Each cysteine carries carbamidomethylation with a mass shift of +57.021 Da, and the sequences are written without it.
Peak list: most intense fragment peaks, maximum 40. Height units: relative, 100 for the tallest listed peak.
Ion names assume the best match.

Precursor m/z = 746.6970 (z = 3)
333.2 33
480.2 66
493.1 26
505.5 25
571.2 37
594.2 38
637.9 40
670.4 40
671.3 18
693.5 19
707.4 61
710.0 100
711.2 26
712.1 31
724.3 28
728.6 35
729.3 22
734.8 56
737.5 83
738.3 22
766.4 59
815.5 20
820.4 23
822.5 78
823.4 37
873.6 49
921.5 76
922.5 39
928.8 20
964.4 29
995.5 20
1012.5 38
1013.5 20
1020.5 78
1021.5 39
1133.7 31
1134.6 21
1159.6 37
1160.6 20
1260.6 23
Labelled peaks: y4 493.1, y5 +T 594.2, y6 +L 707.4, y7 +I 820.4, b15^2+ 710.0, b16^2+ +I 766.4, b18^2+ +LT 873.6
Ranking:
  AAGDGTTCATVLTQAILTEGCK, probability 0.60

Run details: The digesting enzyme was trypsin. Fragmentation | CID. Fragments were measured at unit resolution, so match them within 0.5 m/z.